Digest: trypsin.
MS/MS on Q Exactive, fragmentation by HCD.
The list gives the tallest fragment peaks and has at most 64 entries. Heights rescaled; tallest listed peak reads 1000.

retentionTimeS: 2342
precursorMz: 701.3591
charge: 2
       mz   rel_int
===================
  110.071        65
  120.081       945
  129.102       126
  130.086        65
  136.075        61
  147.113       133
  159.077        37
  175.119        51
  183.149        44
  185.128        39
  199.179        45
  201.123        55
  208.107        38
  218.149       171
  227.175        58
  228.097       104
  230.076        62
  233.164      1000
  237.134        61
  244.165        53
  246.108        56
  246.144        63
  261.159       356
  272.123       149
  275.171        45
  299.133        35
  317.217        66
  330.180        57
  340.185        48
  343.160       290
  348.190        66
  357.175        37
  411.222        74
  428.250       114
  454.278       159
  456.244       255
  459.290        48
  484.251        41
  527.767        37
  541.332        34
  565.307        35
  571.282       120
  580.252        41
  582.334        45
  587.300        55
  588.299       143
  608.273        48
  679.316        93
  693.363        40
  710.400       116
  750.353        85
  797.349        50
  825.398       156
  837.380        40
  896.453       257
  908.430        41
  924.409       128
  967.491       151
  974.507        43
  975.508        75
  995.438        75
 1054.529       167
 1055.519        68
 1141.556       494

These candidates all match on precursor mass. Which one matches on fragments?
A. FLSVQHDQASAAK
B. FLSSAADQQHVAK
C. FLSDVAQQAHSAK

Best fit: B

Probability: 0.99
Peak annotations: 110.071 [imm. H] | 120.081 [imm. F] | 129.102 [y1-H2O] | 130.086 [y1-NH3] | 147.113 [y1] | 159.077 [SA internal] | 201.123 [y2-NH3] | 218.149 [y2] | 228.097 [SSA-H2O internal] | 233.164 [a2] | 237.134 [HV internal] | 246.108 [SSA internal] | 261.159 [b2] | 317.217 [y3] | 330.180 [b3-H2O] | 348.190 [b3] | 454.278 [y4] | 484.251 [y9 2+] | 527.767 [y10 2+] | 565.307 [y5-NH3] | 571.282 [y11 2+] | 582.334 [y5] | 693.363 [y6-NH3] | 710.400 [y6] | 896.453 [y8] | 967.491 [y9] | 1054.529 [y10] | 1141.556 [y11]